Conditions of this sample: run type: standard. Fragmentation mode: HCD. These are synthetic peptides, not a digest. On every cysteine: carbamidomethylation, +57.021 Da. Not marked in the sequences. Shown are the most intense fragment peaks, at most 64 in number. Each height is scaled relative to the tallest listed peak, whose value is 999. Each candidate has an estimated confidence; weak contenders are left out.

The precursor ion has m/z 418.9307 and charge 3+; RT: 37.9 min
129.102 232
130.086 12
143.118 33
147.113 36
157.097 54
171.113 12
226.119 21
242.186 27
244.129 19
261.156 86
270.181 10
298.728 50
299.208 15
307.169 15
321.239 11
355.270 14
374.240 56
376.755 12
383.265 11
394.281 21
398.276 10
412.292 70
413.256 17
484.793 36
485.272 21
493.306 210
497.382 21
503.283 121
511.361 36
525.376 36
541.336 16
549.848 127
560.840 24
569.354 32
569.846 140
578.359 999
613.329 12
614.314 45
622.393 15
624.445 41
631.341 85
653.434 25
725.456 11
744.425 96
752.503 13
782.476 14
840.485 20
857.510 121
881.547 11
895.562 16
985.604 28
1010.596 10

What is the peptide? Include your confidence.
VGIKLLQEINK
Estimated confidence: 99%
Other contenders: nothing close

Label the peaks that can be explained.
129.102 a2 | 130.086 y1-NH3 | 143.118 GI-CO internal | 147.113 y1 | 157.097 b2 | 171.113 GI internal | 242.186 a3 | 244.129 y2-NH3 | 261.156 y2 | 270.181 b3 | 299.208 GIK internal | 307.169 y5-H2O^2+ | 355.270 IKL internal | 374.240 y3 | 376.755 b7^2+ | 398.276 b4 | 412.292 GIKL internal | 413.256 p-NH3^3+ | 484.793 y8-NH3^2+ | 485.272 y4-H2O | 493.306 y8^2+ | 503.283 y4 | 511.361 b5 | 541.336 y9-NH3^2+ | 549.848 y9^2+ | 569.354 y10-H2O^2+ | 569.846 y10-NH3^2+ | 578.359 y10^2+ | 613.329 y5-H2O | 614.314 y5-NH3 | 624.445 b6 | 631.341 y5 | 744.425 y6 | 752.503 b7 | 840.485 y7-NH3 | 857.510 y7 | 881.547 b8 | 985.604 y8

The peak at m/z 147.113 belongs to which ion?
m/z 147.113 is labelled y1, which refers to the last residue (K), charge 1+.

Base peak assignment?
You are looking at y10^2+ at m/z 578.359, which corresponds to the last 10 residues (GIKLLQEINK), charge 2+.

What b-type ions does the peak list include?
b2, b3, b4, b5, b6, b7 and b8.

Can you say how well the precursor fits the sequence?
Expected m/z 418.9309; deviation -0.4 ppm.